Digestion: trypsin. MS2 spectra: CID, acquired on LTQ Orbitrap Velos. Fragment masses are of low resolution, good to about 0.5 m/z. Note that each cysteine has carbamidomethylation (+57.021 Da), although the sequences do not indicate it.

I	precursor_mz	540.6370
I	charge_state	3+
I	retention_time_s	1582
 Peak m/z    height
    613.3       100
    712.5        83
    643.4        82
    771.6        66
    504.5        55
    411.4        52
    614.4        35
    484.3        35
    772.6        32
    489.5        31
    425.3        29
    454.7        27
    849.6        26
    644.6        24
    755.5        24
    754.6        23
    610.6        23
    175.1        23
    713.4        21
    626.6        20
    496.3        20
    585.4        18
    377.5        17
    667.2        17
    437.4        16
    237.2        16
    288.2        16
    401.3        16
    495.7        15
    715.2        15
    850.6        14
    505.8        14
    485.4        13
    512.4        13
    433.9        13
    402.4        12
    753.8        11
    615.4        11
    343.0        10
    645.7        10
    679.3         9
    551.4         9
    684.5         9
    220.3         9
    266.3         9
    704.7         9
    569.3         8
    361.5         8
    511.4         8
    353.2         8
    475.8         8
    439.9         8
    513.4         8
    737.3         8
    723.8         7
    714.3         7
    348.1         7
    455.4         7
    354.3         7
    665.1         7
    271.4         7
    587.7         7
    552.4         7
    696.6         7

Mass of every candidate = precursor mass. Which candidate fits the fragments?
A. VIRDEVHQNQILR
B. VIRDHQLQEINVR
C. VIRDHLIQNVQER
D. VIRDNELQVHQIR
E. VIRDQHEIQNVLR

A; VIRDEVHQNQILR.

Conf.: secure
Labelled peaks:
ion	m/z
b5	613.3
b6	712.5
y5	643.4
y6	771.6
y8^2	504.5
b5 13C	614.4
b4	484.3
y6 13C	772.6
b8^2	489.5
b7^2	425.3
y7^2	454.7
b7	849.6
b10^2	610.6
y1	175.1
b6 13C	713.4
y10^2	626.6
b11^2	667.2
y2	288.2
y3	401.3
b7 13C	850.6
b4 13C	485.4
y4-NH3	512.4
y11^2	704.7
y4-H2O	511.4
b12^2	723.8